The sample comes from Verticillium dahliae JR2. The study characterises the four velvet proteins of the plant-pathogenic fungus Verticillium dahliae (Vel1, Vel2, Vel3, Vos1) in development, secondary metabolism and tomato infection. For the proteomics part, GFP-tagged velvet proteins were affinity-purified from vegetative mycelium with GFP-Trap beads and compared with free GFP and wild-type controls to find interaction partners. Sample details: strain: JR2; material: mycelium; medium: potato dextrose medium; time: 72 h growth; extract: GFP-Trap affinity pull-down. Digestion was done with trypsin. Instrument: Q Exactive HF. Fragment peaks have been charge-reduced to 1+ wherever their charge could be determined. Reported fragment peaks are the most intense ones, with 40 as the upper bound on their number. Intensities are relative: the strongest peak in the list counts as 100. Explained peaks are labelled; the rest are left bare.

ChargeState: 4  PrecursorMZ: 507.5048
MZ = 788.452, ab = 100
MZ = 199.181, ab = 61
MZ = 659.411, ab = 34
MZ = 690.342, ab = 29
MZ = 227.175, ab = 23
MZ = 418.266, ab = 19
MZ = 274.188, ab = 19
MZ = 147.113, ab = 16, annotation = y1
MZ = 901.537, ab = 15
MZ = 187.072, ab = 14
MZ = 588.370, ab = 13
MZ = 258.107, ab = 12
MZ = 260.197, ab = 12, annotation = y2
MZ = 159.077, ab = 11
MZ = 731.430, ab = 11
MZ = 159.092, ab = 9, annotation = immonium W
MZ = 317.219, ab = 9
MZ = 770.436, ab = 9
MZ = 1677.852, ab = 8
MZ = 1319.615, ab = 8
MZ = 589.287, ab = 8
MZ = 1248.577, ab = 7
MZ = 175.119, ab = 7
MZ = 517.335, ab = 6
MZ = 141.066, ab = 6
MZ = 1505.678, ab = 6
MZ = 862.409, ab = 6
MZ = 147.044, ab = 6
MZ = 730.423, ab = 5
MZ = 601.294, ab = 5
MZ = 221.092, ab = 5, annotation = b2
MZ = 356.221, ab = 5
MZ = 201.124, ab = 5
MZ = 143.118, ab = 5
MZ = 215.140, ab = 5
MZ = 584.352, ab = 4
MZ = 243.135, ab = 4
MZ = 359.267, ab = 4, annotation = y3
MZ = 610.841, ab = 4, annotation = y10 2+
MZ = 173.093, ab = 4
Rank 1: YGEAAWEHREPNLDVIK
Est. probability: 0.90
Theoretical neutral mass: 2025.9908 Da; Error: -0.4 ppm; Cleavages seen: 5 of 16; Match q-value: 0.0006